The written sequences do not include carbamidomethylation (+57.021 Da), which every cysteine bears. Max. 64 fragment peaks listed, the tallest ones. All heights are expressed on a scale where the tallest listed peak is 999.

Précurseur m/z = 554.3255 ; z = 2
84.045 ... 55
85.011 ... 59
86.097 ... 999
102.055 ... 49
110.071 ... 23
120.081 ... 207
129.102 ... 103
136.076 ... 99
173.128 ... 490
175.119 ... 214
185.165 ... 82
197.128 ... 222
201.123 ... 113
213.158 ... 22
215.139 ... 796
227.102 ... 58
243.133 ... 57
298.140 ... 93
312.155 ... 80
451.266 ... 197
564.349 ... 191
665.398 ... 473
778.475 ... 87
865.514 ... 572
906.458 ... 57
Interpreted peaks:
175.119 y1
451.266 y3
564.349 y4
665.398 y5
778.475 y6
865.514 y7
243.133 b2
312.155 b3-H2O
102.055 a1
215.139 a2
173.128 IS-CO internal
201.123 IS internal
84.045 Imm-E-H2O
86.097 Imm-L/I
136.076 Imm-Y
ID: EISLTLYIR, probability 0.99
Chemical formula: C51H86N12O15
Monoisotopic mass: 1106.6336 Da
Protein: Thymidylate synthase (thyA, Q88CN9)
Species: Pseudomonas putida
Precursor neutral mass: 1106.636 Da
Residues the ladder does not order: E1-I2, Y7-I8

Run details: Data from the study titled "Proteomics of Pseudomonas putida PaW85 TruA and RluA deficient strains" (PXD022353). The sample originates from Pseudomonas putida KT2440. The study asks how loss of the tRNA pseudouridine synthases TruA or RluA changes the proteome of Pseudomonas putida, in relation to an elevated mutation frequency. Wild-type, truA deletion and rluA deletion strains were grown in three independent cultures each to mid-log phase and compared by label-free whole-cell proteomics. Experimental condition: strain: PaW85 (KT2440 isogenic); material: whole cells; genotype: wild type; medium: M9 glucose + casamino acids; time: mid-log phase. Protein digestion was performed with trypsin. The instrument used was LTQ Orbitrap XL.